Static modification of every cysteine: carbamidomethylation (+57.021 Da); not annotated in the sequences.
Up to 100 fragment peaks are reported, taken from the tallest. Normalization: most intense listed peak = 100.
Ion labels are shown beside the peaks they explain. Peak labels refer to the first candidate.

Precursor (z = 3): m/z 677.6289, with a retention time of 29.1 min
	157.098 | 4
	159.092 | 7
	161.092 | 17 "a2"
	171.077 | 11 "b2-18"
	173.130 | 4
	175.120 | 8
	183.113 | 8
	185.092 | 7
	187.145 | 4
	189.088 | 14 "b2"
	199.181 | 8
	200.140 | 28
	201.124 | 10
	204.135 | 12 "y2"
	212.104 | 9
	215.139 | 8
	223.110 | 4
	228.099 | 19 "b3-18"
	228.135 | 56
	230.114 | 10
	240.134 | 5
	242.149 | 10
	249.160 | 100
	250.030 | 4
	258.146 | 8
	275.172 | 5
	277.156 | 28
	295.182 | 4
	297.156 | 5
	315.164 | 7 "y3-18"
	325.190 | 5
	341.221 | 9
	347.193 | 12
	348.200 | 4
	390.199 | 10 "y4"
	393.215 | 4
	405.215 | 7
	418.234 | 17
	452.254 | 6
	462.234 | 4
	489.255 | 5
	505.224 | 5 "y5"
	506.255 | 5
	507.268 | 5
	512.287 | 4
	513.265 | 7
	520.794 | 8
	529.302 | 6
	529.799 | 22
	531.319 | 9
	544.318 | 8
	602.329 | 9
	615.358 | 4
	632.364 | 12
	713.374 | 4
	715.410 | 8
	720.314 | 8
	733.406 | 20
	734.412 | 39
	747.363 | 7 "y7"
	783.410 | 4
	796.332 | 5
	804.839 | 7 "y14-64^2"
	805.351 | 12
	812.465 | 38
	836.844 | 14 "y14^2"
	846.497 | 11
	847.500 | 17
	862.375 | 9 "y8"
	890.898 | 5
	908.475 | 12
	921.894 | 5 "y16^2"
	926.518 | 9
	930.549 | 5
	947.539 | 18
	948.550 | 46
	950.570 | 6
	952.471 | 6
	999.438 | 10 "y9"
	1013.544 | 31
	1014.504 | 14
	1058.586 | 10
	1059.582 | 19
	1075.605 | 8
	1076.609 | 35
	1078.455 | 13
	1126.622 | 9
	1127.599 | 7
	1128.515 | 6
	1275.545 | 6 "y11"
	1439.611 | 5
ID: STGISM[Oxidation]YFEHDLEDGEGK, probability 90%
Modified residues: oxidation on M6
Calculated monoisotopic mass: 2029.8575 Da
Error: +3.6 ppm
Measured neutral mass: 2029.865 Da
Order not fixed by the main ion series: S1-T2, G3-I4, S5-Y7, F8-E9, L12-E13, G15-E16, G17-K18
Another precursor seems to contribute: LNISNPLNNVQK [z=2] - b2 at 228.135; y2 at 275.172; b3 at 341.221; y5 at 602.329; y6 at 715.410; y7 at 812.465; y9 at 1013.544; y10 at 1126.622

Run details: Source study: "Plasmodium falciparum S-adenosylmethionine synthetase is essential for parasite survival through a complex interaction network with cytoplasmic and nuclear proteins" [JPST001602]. Conditions of this sample: organism: Plasmodium falciparum; strain: NF54; extract: streptavidin pull-down of biotinylated proteins; method: nanoLC-MS/MS Orbitrap Exploris 480 DDA positive mode. Digestion: trypsin. Fragmentation technique: HCD.